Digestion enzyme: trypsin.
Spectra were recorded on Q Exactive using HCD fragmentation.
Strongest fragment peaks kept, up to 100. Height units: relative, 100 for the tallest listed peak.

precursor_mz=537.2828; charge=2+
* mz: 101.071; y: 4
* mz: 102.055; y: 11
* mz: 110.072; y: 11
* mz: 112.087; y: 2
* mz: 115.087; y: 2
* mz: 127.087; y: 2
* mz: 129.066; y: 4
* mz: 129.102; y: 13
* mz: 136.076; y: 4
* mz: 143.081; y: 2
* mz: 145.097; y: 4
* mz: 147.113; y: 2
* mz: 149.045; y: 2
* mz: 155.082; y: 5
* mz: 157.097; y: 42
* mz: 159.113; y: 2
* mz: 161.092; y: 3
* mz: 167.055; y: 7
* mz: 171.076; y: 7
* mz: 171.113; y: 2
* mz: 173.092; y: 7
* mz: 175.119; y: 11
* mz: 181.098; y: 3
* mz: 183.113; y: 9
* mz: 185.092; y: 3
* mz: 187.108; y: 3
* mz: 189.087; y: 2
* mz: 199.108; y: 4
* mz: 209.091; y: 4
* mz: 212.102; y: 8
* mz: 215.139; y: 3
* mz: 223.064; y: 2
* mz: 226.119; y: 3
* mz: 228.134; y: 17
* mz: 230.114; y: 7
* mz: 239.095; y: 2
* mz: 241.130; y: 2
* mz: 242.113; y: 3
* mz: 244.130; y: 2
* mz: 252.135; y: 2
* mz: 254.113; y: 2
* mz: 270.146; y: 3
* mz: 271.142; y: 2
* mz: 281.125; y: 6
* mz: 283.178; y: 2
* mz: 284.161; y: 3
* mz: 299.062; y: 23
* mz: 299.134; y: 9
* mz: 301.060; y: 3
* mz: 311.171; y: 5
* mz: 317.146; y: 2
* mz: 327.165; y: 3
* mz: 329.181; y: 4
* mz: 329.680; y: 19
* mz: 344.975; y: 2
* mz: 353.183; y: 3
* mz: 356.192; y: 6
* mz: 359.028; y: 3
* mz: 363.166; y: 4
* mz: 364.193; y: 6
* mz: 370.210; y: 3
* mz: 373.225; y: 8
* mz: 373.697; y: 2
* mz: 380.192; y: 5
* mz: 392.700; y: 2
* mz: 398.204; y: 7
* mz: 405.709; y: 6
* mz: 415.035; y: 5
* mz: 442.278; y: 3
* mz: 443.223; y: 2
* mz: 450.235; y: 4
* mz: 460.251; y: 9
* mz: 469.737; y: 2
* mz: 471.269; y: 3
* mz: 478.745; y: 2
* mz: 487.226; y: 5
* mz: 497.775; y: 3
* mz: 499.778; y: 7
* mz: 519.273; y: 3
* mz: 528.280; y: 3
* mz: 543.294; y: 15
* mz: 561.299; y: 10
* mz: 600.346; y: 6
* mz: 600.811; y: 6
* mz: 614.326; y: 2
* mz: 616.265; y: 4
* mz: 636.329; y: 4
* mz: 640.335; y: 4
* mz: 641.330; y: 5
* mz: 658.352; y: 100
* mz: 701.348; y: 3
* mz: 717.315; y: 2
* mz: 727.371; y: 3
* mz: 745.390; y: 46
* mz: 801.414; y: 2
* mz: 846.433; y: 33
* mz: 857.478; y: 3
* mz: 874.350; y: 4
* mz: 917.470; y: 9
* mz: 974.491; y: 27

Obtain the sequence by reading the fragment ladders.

The precursor at m/z 537.2828 with charge 2+ has a neutral mass of 1072.551 Da.

We read the y series from the C-terminus, starting from water plus a proton (19.018):
y1 175.119: +156.101 = R
y(n) 460.251: +285.132 = perhaps E + R, or V + W (order unknown)
y(n) 561.299: +101.048 = T
y(n) 658.352: +97.053 = P
y(n) 745.390: +87.038 = S
y(n) 846.433: +101.043 = T
y(n) 917.470: +71.037 = A
y(n) 974.491: +57.021 = G
What is left from the last y ion to MH+: 99.07 = V

From a start of one proton (1.007), the b ions read from the N-terminal end:
b(n) 157.097: +156.090 = perhaps R, or G + V (order unknown)
b(n) 228.134: +71.037 = A
b(n) 329.181: +101.047 = T
b(n) 701.348: +372.167 = a mass that would fit W + W
The gap from the last b ion to the whole peptide (MH+, less water) is 354.20, which corresponds to residues not identified by this step

From b 701.348, y 460.251 and the neutral mass: 87.03 = S
From b 701.348, y 175.119 and the neutral mass: 198.10 = perhaps P + T (order unknown)

The steps fix VGATSPTS[198.10 Da]R, where a mass stands for residues that they leave open.

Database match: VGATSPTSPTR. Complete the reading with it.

PT weighs 198.100, for the gap of 198.10.
Its calculated mass is 1072.551 Da, and the precursor gives 1072.551.

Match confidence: 99%
Explained peaks:
101.071  int. GA-CO
112.087  R-NH3 immonium
129.066  int. GA
129.102  a2+
145.097  int. AT-CO
155.082  int. AT-H2O
157.097  b2+
161.092  int. TS-CO
171.076  int. TS-H2O
171.113  int. PT-CO
173.092  int. AT
175.119  y1+
181.098  int. PT-H2O
185.092  int. SP
189.087  int. TS
199.108  int. PT
212.102  int. GAT-H2O
228.134  b3+
230.114  int. GAT
311.171  b4-H2O+
317.146  int. GATS
329.181  b4+
329.680  y6++
356.192  y3-NH3+
364.193  y7-H2O++
398.204  b5-H2O+
443.223  y4-NH3+
450.235  y9-H2O++
460.251  y4+
478.745  y10-H2O++
528.280  parent-H2O++
543.294  y5-H2O+
561.299  y5+
640.335  y6-H2O+
641.330  y6-NH3+
658.352  y6+
701.348  b8+
727.371  y7-H2O+
745.390  y7+
846.433  y8+
917.470  y9+
974.491  y10+